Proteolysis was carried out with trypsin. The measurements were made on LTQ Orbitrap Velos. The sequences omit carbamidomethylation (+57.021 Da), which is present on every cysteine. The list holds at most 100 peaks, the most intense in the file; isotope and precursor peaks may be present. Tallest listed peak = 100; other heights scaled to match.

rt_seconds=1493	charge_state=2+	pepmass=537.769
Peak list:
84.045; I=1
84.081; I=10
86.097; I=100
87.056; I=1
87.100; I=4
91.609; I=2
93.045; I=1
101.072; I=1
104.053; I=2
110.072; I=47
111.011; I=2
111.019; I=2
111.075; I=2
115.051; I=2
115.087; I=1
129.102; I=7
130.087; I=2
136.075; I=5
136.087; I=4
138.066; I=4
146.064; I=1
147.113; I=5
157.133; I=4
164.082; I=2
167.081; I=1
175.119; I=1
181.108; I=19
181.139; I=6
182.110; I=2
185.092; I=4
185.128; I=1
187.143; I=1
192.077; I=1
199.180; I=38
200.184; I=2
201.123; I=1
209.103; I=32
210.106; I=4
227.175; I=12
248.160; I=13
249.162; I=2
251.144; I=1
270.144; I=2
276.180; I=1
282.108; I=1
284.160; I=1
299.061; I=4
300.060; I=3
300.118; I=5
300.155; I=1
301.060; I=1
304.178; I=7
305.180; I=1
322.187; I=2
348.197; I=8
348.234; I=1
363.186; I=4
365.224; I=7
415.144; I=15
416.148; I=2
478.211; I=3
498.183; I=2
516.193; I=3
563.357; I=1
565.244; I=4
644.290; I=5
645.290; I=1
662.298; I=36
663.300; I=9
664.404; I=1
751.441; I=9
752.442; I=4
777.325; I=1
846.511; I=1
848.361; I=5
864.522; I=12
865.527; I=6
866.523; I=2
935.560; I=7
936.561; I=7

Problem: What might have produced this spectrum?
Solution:
#1 ILADPSDDTK (prob. 0.99)

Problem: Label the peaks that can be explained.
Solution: y(1) (147.113) | y(2) (248.160) | y(3) (363.186) | y(4) (478.211) | y(5) (565.244) | y(6) (662.298) | y(7) (777.325) | y(8) (848.361) | b(2) (227.175) | y(1)-H2O (129.102) | y(1)-NH3 (130.087) | y(6)-H2O (644.290) | a(2) (199.180) | internal LA-CO (157.133) | internal PS-H2O (167.081) | internal PS (185.092) | internal LA (185.128) | internal DPS-H2O (282.108) | internal DPS (300.118) | internal LAD (300.155) | internal DPSD (415.144) | internal PSDDT (516.193) | imm. K-NH3 (84.081) | imm. L/I (86.097) | imm. L/I M+1 (87.100) | a(2) M+1 (200.184) | y(2) M+1 (249.162) | internal DPSD M+1 (416.148) | y(6)-H2O M+1 (645.290) | y(6) M+1 (663.300)

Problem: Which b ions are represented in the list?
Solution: b2.

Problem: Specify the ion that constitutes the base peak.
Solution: m/z 86.097 represents imm. L/I, namely the immonium ion of leucine or isoleucine.

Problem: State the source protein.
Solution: Epiplakin (EPPK1, P58107), residues 1717 to 1726.